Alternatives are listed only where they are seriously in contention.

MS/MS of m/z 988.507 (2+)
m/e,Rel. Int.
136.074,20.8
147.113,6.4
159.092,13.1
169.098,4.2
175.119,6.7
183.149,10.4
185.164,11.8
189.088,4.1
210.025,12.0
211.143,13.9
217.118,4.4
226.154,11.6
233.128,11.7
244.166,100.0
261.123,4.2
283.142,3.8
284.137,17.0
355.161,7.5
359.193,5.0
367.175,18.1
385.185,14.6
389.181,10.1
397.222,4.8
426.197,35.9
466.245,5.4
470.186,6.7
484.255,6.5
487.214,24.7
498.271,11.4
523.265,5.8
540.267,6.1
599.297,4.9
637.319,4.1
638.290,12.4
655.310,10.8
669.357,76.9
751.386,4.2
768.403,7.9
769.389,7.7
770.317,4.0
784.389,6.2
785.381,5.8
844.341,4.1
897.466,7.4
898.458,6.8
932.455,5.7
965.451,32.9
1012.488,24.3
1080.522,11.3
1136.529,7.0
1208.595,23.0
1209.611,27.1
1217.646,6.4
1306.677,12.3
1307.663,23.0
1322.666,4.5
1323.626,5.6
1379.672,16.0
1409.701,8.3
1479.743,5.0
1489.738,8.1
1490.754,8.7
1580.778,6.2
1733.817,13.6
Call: IPWTVGNPVN[Deamidated]IDPNVDPK
Match confidence: 98%
Other contenders: none in contention
Modifications: deamidation on N10
Molecular formula: C90H138N22O28
Monoisotopic mass: 1975.0051 Da
Matched intensity: 57%
Bonds covered: 13 of 17
Source protein: Multicopper oxidase (SMACR_03042, A0A8S8ZTW7)
Species: Sordaria macrospora
Residues the ladder does not order: I1-P2, P8-V9, P13-V15
Assigned peaks: 147.113 (y1), 159.092 (immonium W), 183.149 (a2), 211.143 (b2), 226.154 (y2-H2O), 244.166 (y2), 284.137 (internal-PW), 359.193 (y3), 367.175 (internal-PWT-H2O), 385.185 (internal-PWT), 397.222 (b3), 426.197 (internal-NPVN[Deamidated]), 484.255 (internal-PWTV), 498.271 (b4), 540.267 (internal-PVN[Deamidated]ID), 637.319 (internal-PVN[Deamidated]IDP), 669.357 (y6), 751.386 (b7-NH3), 768.403 (b7), 784.389 (y7), 897.466 (y8), 1012.488 (y9), 1208.595 (y11), 1307.663 (b12), 1322.666 (y12), 1379.672 (y13)

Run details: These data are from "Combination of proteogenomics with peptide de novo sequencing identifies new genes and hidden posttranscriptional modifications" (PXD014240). The sample was prepared from Sordaria macrospora. Experimental condition: strain: R19027 (wild type); genotype: wild type; genome: PRJNA391581; material: mycelium; time: 7 days; medium: BMM liquid medium; method: trypsin digestion, pH 8. Peptides were produced with trypsin as the protease.